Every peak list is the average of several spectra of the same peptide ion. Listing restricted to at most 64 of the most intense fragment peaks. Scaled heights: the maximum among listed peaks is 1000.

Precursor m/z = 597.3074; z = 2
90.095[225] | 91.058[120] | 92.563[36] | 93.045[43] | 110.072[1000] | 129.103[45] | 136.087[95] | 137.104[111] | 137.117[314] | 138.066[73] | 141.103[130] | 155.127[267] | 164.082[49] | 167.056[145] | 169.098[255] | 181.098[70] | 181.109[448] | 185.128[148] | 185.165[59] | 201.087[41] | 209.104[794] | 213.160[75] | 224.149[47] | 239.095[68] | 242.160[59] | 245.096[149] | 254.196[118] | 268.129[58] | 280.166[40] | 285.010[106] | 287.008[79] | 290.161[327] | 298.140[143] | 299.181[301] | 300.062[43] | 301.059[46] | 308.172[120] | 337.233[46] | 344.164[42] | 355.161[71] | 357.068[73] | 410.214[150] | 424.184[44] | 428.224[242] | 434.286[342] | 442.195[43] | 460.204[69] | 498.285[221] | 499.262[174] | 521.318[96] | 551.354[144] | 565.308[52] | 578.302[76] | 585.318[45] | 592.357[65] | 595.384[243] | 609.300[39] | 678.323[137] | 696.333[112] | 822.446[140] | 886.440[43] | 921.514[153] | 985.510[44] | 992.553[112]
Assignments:
110.072 H immonium
137.117 y1-H2O
155.127 y1
181.109 a2
201.087 internal-EA
209.104 b2
245.096 internal-PM(+15.99)
254.196 y2
290.161 b3-H2O
308.172 b3
337.233 y3-CH4SO
344.164 internal-PM(+15.99)V
434.286 y4-CH4SO
498.285 y4
521.318 y5-CH4SO
565.308 parent-CH4SO²⁺
585.318 y5
592.357 y6-CH4SO
609.300 b6
678.323 b7-H2O
696.333 b7
822.446 y8-CH4SO
886.440 y8
921.514 y9-CH4SO
985.510 y9
992.553 y10-CH4SO
Ranking:
  HAVTEASPM(+15.99)VK(+8.01) (99%)
Modifications: oxidation on M9 and a heavy SILAC label on K11 | Theoretical neutral mass: 1192.6002 Da | Species: Escherichia coli

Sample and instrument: Species sampled: Escherichia coli. Note that fragmentation was by HCD.